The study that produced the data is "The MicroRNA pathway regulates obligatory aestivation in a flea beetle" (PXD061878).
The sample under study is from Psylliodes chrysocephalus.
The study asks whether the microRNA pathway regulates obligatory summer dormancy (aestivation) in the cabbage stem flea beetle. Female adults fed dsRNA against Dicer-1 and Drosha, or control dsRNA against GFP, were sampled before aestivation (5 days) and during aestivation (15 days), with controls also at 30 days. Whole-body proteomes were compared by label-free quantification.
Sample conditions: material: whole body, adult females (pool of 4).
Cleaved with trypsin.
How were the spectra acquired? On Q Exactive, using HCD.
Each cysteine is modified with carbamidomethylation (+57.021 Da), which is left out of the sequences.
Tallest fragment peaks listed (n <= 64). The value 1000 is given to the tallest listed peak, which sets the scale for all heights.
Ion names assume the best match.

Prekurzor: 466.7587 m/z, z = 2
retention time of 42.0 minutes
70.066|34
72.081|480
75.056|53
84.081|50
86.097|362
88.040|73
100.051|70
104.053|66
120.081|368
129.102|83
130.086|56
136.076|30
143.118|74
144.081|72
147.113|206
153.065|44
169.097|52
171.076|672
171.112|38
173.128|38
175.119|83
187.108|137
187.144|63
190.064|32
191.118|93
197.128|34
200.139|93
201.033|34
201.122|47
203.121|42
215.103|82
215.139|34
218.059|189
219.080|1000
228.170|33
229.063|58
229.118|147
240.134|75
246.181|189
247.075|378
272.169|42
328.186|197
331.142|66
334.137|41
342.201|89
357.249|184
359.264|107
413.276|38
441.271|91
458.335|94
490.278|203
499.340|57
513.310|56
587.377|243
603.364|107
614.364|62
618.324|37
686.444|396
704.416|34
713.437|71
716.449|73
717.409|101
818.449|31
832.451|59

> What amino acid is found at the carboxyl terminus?
Lysine (K).

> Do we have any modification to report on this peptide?
No.

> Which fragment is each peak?
y1 +K 147.113, y2 +V 246.181, y3 +I 359.264, y4 +V 458.335, y5 +E 587.377, y6 +V 686.444, b2 +DM 247.075, y1-H2O 129.102, y1-NH3 130.086, y2-H2O 228.170, b2-H2O 229.063, a1 88.040, a2 219.080, internal VE-CO 201.122, internal VE 229.118, internal VEV 328.186, internal EVI 342.201, internal VEVI 441.271, imm. V 72.081, imm. K-NH3 84.081, imm. L/I 86.097, imm. M 104.053

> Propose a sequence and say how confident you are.
DMVEVIVK
Conf.: 99%
Probably co-isolated: GCILPFAR, charge 2, m/z 467.25; its peaks: y1 175.119, b2 218.059, b3 331.142, y4 490.278, y5 603.364, y6 716.449